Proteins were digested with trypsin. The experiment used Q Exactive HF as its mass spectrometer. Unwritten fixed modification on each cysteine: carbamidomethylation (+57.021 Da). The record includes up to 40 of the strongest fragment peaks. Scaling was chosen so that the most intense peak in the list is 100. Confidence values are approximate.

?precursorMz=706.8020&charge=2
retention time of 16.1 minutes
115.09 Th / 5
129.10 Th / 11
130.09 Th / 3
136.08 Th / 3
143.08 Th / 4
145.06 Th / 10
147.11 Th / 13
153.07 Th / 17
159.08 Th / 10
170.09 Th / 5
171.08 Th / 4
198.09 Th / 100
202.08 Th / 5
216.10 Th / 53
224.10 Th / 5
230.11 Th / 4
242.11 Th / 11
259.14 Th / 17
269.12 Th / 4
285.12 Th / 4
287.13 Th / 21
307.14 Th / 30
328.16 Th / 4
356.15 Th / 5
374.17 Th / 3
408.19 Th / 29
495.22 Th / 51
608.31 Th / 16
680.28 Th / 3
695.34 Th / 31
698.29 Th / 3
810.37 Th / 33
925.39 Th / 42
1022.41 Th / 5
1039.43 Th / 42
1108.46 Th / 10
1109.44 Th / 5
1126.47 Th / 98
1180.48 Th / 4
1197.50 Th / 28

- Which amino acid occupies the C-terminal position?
  The residue is lysine (K).

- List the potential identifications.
  GSAASNDDSLSTCK
Confidence in the match: confident

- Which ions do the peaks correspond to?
  - internal-AA-CO, 115.09
- y1-H2O, 129.10
- y1-NH3, 130.09
- internal-AA, 143.08
- b2, 145.06
- y1, 147.11
- internal-SA, 159.08
- b3-H2O, 198.09
- internal-SN, 202.08
- b3, 216.10
- internal-SAA, 230.11
- a4, 259.14
- b4-H2O, 269.12
- b4, 287.13
- y2, 307.14
- b5-H2O, 356.15
- b5, 374.17
- y3, 408.19
- y4, 495.22
- y5, 608.31
- y6, 695.34
- p-NH3²⁺, 698.29
- y7, 810.37
- y8, 925.39
- y9-NH3, 1022.41
- y9, 1039.43
- y10-H2O, 1108.46
- y10-NH3, 1109.44
- y10, 1126.47
- y11-NH3, 1180.48
- y11, 1197.50

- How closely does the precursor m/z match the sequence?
  A theoretical m/z of 706.8015 puts the error at +0.6 ppm.

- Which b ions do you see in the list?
  b2, b3, b4 and b5.

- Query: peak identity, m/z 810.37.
  The ion at m/z 810.37 is y7, corresponding to the last 7 residues (DSLSTCK), charge 1+.